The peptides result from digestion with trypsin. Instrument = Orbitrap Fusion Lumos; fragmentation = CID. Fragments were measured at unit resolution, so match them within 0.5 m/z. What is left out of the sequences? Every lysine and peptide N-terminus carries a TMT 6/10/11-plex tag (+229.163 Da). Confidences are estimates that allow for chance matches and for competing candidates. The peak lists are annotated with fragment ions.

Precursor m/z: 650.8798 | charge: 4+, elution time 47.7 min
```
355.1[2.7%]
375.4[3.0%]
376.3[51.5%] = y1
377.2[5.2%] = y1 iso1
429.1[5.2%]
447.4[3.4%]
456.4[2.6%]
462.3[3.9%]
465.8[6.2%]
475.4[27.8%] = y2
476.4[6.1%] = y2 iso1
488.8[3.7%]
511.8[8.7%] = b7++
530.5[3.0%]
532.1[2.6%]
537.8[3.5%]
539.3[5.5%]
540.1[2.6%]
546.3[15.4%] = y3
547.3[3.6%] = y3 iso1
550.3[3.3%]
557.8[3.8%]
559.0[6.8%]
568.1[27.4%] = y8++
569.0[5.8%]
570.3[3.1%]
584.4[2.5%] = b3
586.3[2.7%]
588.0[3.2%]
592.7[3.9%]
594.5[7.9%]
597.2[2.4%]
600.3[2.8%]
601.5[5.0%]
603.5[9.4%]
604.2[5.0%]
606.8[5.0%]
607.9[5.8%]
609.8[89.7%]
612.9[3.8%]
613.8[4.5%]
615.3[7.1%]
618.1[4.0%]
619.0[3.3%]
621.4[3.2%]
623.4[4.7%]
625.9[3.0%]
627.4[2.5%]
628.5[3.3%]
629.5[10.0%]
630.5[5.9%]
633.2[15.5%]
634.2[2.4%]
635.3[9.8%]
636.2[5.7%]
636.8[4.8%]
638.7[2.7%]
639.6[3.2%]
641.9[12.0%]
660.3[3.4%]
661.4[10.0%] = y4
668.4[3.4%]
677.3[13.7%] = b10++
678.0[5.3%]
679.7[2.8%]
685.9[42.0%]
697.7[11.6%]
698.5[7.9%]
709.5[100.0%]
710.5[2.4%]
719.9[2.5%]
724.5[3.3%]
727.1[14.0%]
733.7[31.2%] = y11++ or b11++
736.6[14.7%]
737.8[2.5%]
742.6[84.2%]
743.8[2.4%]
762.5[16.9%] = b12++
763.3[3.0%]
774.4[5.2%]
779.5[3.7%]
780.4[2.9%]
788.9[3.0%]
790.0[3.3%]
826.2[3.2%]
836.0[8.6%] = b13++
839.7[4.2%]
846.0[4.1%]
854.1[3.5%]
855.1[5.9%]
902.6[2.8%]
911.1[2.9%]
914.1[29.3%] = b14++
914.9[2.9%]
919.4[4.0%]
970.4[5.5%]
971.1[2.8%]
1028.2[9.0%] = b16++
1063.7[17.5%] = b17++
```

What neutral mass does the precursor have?
Neutral mass = 4 × (m/z − 1.00728) = 2599.490 Da.

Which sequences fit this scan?
QPELPEVIAM[Oxidation]LGFRLDAVK
Probability correct: 99%